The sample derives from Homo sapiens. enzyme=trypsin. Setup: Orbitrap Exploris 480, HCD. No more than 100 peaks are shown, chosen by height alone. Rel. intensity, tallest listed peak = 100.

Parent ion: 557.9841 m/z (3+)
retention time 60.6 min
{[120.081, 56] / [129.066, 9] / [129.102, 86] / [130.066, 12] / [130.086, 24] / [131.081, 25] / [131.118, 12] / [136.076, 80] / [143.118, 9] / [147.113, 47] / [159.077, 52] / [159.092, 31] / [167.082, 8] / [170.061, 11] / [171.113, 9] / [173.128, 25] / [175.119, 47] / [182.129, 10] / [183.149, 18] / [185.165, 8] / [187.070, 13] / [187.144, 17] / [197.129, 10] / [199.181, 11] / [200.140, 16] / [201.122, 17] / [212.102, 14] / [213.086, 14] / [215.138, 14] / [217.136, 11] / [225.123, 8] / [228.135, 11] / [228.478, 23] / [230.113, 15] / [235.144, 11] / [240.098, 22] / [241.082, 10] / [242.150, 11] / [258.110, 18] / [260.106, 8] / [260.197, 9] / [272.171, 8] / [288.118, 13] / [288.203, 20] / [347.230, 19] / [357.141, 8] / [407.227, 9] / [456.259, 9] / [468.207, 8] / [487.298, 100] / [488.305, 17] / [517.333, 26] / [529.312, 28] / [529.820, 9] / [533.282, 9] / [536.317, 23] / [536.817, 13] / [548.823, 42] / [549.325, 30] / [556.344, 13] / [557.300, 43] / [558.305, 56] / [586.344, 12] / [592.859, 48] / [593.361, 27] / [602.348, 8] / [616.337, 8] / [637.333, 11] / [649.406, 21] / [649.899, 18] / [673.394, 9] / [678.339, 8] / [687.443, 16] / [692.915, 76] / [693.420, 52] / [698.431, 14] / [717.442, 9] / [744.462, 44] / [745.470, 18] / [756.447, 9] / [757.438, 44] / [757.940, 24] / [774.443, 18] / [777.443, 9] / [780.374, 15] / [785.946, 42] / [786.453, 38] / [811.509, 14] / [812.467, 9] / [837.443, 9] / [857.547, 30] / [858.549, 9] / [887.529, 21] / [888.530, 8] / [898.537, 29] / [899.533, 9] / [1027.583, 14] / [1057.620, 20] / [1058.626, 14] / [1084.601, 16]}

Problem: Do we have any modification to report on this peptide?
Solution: No modification to report.

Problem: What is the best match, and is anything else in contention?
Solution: TGESILSLLRDPSKR (99%)

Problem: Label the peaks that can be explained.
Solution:
| m/z | ion |
|---|---|
| 131.08 | a2 |
| 159.08 | b2 |
| 175.12 | y1 |
| 235.14 | y4-H2O^2 |
| 288.12 | b3 |
| 357.14 | b4-H2O |
| 487.30 | y4 |
| 488.31 | y4 isotope |
| 536.32 | y9^2 |
| 536.82 | y9^2 isotope |
| 592.86 | y10^2 |
| 593.36 | y10^2 isotope |
| 649.41 | y11^2 |
| 692.92 | y12^2 |
| 693.42 | y12^2 isotope |
| 757.44 | y13^2 |
| 757.94 | y13^2 isotope |
| 777.44 | y14-NH3^2 |
| 785.95 | y14^2 |
| 786.45 | y14^2 isotope |

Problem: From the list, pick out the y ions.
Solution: y1, y4, y9, y10, y11, y12, y13 and y14.

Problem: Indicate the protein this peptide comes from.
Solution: Dol-P-Man:Man(5)GlcNAc(2)-PP-Dol alpha-1,3-mannosyltransferase (ALG3, Q92685), residues 312 to 326.

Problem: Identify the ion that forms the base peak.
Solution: Peak at m/z 487.298, assigned y4: the last 4 residues (PSKR), charge 1+.